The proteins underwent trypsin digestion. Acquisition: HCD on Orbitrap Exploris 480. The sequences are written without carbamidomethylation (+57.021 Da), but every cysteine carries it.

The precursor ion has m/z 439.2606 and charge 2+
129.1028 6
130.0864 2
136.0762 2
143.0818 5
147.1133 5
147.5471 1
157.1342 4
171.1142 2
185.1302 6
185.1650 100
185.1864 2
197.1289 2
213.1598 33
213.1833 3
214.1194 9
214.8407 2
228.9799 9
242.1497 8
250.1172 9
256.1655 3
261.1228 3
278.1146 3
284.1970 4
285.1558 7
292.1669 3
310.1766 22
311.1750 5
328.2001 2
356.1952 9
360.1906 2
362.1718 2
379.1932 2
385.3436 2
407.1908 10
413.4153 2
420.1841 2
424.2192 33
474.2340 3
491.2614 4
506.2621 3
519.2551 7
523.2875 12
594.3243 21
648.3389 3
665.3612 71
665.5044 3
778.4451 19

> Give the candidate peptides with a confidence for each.
VLAAVNYK
Est. probability: 99%

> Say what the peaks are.
129.1028: y1-H2O+, 130.0864: y1-NH3+, 136.0762: Y immonium, 143.0818: internal-AA, 147.1133: y1+, 157.1342: internal-LA-CO, 171.1142: internal-AV, 185.1302: internal-LA, 185.1650: a2+, 213.1598: b2+, 214.1194: internal-VN, 242.1497: internal-AAV, 250.1172: internal-NY-CO, 256.1655: internal-LAA, 278.1146: internal-NY, 284.1970: b3+, 285.1558: internal-AVN, 292.1669: y2-H2O+, 310.1766: y2+, 356.1952: internal-AAVN, 407.1908: y3-NH3+, 424.2192: y3+, 506.2621: y4-NH3+, 523.2875: y4+, 594.3243: y5+, 648.3389: y6-NH3+, 665.3612: y6+, 778.4451: y7+

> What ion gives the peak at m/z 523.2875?
Peak m/z 523.2875 -> y4+: the last 4 residues (VNYK), charge 1+.